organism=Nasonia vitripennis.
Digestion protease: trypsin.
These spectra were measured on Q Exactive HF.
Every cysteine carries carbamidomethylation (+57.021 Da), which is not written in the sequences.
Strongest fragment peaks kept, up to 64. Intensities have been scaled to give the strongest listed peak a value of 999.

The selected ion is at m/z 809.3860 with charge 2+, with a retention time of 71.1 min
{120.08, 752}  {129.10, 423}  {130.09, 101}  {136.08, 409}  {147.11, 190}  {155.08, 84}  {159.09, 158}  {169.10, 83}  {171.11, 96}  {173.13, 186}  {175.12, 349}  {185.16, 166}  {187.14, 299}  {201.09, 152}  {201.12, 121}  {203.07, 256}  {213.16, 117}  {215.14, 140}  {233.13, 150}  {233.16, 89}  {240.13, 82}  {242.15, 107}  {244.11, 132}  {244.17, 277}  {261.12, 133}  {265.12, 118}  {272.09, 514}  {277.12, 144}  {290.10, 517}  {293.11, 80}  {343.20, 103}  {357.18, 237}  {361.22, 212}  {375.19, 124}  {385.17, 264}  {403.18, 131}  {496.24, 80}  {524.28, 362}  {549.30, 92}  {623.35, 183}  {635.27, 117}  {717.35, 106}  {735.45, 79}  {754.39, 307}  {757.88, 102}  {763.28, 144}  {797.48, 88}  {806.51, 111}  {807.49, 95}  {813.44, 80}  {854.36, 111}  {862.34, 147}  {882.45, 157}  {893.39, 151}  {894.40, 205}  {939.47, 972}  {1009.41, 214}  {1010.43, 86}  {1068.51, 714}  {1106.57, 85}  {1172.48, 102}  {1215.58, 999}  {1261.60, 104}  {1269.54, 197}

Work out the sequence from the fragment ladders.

Taking the precursor at m/z 809.3860 with its charge of 2+, we get a neutral mass of 1616.757 Da.

y ladder, read from the C-terminal end, beginning with water plus a proton (19.018):
y1 175.12: +156.10 = R
y3 361.22: +186.10 = a gap (could be S + V, in either order)
y4 524.28: +163.06 = Y
y5 623.35: +99.07 = V
y6 754.39: +131.04 = M
y7 882.45: +128.06 = Q
y8 939.47: +57.02 = G
y9 1068.51: +129.04 = E
y10 1215.58: +147.07 = F
How far from the last y ion to MH+? 402.18 = an unread stretch

b series, read from the N-terminus, starting from a proton (1.007):
b2 203.07: +202.06 = a gap (could be A + M, or D + S, in either order)
b3 290.10: +87.03 = S
b4 403.18: +113.08 = L/I

So far the sequence reads <202.06>SLFEGQMVY<186.10>R, with masses in place of the unread parts. L stands for leucine or isoleucine, which have the same mass.

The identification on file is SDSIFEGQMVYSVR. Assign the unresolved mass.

202.06: SD, 202.059 by calculation
186.10: SV, 186.100 by calculation
Whole peptide: calculated 1616.750 Da, measured 1616.757.

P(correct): 99%
Annotation: 120.08 is imm(F), 136.08 is imm(Y), 173.13 is int(SI-CO), 175.12 is y1, 201.12 is int(SI), 203.07 is b2, 272.09 is b3-H2O, 277.12 is int(FE), 290.10 is b3, 361.22 is y3, 375.19 is a4, 385.17 is b4-H2O, 403.18 is b4, 524.28 is y4, 623.35 is y5, 754.39 is y6, 882.45 is y7, 939.47 is y8, 1068.51 is y9, 1215.58 is y10